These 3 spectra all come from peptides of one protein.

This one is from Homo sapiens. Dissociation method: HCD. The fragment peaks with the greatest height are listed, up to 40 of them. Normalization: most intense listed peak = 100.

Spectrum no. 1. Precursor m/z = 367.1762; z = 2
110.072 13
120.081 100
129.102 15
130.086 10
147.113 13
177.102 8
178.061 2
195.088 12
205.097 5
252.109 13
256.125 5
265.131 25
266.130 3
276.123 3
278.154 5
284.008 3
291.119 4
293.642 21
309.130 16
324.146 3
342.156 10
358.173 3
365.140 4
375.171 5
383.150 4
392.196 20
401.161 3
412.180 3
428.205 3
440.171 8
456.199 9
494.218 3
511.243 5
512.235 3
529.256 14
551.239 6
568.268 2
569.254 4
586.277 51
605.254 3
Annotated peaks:
147.113: y1 +K
278.154: y2 +M
392.196: y3 +N
529.256: y4 +H
265.131: y4^2
586.277: y5 +G
293.642: y5^2
205.097: b2 +FG
342.156: b3 +H
456.199: b4 +N
129.102: y1-18
130.086: y1-17
375.171: y3-17
511.243: y4-18
569.254: y5-17
324.146: b3-18
177.102: a2
428.205: a4
358.173: parent-18^2
195.088: internal GH
252.109: internal HN
309.130: internal GHN
383.150: internal HNM
440.171: internal GHNM
110.072: imm(H)
120.081: imm(F)
Peptide call: FGHNMK (very strong)

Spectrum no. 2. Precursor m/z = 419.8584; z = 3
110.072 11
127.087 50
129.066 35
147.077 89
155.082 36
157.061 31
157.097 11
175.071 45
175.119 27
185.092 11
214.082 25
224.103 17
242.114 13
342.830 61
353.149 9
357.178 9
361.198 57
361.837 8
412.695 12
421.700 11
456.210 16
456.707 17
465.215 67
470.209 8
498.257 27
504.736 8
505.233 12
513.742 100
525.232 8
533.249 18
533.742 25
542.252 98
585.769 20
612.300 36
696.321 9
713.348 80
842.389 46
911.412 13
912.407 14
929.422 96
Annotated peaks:
175.119: y1 +R
361.198: y2 +W
498.257: y3 +H
612.300: y4 +N
713.348: y5 +T
357.178: y5^2
842.389: y6 +E
421.700: y6^2
929.422: y7 +S
465.215: y7^2
513.742: y8^2 +P
342.830: y8^3
542.252: y9^2 +G
361.837: y9^3
585.769: y10^2 +S
175.071: b2 +SS
696.321: y5-17
412.695: y6-18^2
911.412: y7-18
456.210: y7-18^2
504.736: y8-18^2
505.233: y8-17^2
533.249: y9-18^2
533.742: y9-17^2
157.061: b2-18
214.082: b3-18
147.077: a2
127.087: internal GP-28
155.082: internal GP
157.097: internal PS-28
185.092: internal PS
224.103: internal SGP-18
242.114: internal SGP
110.072: imm(H)
456.707: y7-18^2 13C
Peptide call: SSGPSETNHWR (very strong)

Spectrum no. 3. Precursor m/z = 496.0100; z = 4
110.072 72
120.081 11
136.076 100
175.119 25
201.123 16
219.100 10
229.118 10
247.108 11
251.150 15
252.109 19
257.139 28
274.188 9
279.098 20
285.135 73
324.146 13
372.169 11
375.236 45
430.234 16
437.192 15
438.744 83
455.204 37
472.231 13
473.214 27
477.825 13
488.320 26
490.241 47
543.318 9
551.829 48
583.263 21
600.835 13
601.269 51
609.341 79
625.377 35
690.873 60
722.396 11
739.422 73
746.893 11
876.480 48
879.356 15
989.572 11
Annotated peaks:
175.119: y1 +R
274.188: y2 +V
375.236: y3 +T
488.320: y4 +L
625.377: y5 +H
739.422: y6 +N
876.480: y7 +H
438.744: y7^2
989.572: y8 +L
551.829: y9^2 +L
609.341: y10^2 +D
690.873: y11^2 +Y
285.135: b2 +HF
372.169: b3 +S
473.214: b4 +T
601.269: b5 +Q
879.356: b7 +YD
722.396: y6-17
430.234: y7-17^2
543.318: y9-17^2
455.204: b4-18
583.263: b5-18
257.139: a2
201.123: internal TV
229.118: internal DL
251.150: internal LH
252.109: internal HN
279.098: internal YD
110.072: imm(H)
120.081: imm(F)
136.076: imm(Y)
Peptide call: HFSTQYDLLHNHLTVR (strong)

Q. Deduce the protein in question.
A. Synaptotagmin-17 (SYT17, Q9BSW7).

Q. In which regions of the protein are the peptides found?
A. HFSTQYDLLHNHLTVR (189-204), FGHNMK (411-416), SSGPSETNHWR (431-441).

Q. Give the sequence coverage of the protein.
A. Coverage 7% (33/474 residues).